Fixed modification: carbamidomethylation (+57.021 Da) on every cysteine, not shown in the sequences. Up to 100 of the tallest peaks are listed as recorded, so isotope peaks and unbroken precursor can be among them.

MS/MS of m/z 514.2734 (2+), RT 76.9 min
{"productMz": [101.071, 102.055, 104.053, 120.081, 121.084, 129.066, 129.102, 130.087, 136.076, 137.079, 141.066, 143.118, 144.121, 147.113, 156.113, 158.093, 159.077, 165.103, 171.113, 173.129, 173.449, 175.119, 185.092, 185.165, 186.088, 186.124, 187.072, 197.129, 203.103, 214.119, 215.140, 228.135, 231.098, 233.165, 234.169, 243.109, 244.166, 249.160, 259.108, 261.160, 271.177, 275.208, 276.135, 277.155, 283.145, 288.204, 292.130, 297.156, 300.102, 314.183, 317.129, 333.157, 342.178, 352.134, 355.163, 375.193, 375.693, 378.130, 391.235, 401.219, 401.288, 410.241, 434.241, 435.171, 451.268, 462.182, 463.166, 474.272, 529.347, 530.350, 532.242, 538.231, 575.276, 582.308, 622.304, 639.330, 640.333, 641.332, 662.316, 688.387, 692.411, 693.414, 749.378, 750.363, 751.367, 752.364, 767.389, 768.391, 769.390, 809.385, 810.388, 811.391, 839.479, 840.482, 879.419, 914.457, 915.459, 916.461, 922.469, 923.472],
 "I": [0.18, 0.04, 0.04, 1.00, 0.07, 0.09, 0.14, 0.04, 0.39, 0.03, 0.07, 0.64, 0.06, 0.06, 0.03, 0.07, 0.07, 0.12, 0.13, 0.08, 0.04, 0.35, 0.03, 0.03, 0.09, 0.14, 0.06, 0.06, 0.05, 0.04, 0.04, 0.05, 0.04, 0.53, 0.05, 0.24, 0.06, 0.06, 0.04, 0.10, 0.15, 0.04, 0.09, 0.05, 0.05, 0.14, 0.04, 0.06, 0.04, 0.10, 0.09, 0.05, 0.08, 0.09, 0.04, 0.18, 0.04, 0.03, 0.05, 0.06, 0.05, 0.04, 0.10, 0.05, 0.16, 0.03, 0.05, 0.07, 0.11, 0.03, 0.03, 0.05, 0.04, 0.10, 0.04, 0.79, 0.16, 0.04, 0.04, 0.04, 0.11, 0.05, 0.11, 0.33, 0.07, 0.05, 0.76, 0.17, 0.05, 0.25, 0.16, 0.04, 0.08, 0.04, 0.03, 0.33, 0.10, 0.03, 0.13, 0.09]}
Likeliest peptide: IFQGMYLR
Confidence: 99%
Other candidates: none close
Modifications: none | Formula: C48H74N12O11S | Monoisotopic mass: 1026.5321 Da | Error: +0.2 ppm | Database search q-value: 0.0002 | Protein's organism: Fusobacterium nucleatum | Precursor neutral mass: 1026.532 Da
Matched peaks:
- 120.081: imm F
- 639.330: y5
- 767.389: y6
- 233.165: a2
- 136.076: imm Y
- 175.119: y1
- 914.457: y7
- 750.363: y6-NH3
- 101.071: imm Q
- 768.391: y6 isotope
- 451.268: y3
- 640.333: y5 isotope
- 271.177: y2-NH3
- 288.204: y2
- 915.459: y7 isotope
- 261.160: b2
- 434.241: y3-NH3
- 582.308: y4
- 352.134: int(GMY)
- 317.129: int(QGM)
- 276.135: int(FQ)
- 186.088: int(QG)
- 751.367: y6-NH3 isotope
- 158.093: y1-NH3
- 121.084: imm F isotope
- 249.160: int(YL-CO)
- 283.145: y4-NH3²⁺
- 277.155: int(YL)
- 769.390: y6 2nd isotope
- 333.157: int(FQG)
- 234.169: a2 isotope
- 752.364: y6-NH3 2nd isotope
- 641.332: y5 2nd isotope
- 622.304: y5-NH3
- 104.053: imm M
- 916.461: y7 2nd isotope
- 137.079: imm Y isotope

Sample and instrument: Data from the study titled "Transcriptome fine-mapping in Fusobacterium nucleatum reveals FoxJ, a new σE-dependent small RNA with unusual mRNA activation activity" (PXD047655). This sample is of Fusobacterium nucleatum subsp. nucleatum ATCC 23726 origin. Conditions of this sample: strain: ATCC 23726; material: cells; genome: NZ_CP028109.1. Enzyme used for proteolysis: trypsin. Spectra were acquired by HCD fragmentation; the instrument was Orbitrap Fusion.